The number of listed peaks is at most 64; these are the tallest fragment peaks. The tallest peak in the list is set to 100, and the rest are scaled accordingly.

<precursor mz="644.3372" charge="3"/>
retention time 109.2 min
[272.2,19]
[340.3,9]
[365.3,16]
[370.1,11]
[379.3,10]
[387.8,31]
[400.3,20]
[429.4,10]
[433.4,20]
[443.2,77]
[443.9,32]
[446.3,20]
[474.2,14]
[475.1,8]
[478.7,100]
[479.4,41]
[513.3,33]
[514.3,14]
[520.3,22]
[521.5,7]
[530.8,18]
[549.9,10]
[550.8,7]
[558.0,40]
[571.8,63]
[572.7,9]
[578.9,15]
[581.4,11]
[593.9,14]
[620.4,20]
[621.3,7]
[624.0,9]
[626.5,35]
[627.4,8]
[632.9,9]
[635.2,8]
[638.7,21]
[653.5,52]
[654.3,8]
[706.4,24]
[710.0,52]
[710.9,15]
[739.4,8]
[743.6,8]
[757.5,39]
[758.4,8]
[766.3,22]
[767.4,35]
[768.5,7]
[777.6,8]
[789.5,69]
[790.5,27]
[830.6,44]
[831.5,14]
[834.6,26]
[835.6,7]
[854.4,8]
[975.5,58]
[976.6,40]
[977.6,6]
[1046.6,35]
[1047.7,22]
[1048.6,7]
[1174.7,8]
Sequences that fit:
1) [TMT6plex]-TDSSHQAWYLLQPR (confidence 99%)
Modified residues: a TMT 6/10/11-plex tag on the N-terminus
Elemental formula: C84[13C]4H132N23[15N]O25
Calculated monoisotopic mass: 1929.9900 Da
Error: -0.1 ppm
Share of listed intensity explained: 64%
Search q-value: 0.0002
Protein: Ras GTPase-activating protein 2 (RASA2, Q15283)
Position in protein: 281-294
Peak identities:
272.2	y2
379.3	b5++
400.3	y3
443.2	b6++
446.3	b2
478.7	b7++
513.3	y4
514.3	y4 isotope
571.8	b8++
620.4	b4
621.3	b4 isotope
626.5	y5
627.4	y5 isotope
638.7	p-H2O+++
653.5	b9++
710.0	b10++
739.4	b5-H2O
743.6	y12++
757.5	b5
758.4	b5 isotope
766.3	b11++
789.5	y6
790.5	y6 isotope
830.6	b12++
975.5	y7
976.6	y7 isotope
1046.6	y8
1047.7	y8 isotope
1174.7	y9

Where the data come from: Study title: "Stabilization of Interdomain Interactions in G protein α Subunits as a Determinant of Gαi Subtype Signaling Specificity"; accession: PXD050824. Species of origin: Homo sapiens. Proteins were proteolysed with trypsin. The fragmentation method was CID, and the measurements were made on Orbitrap Fusion. Expect fragment mass errors of up to 0.5 m/z.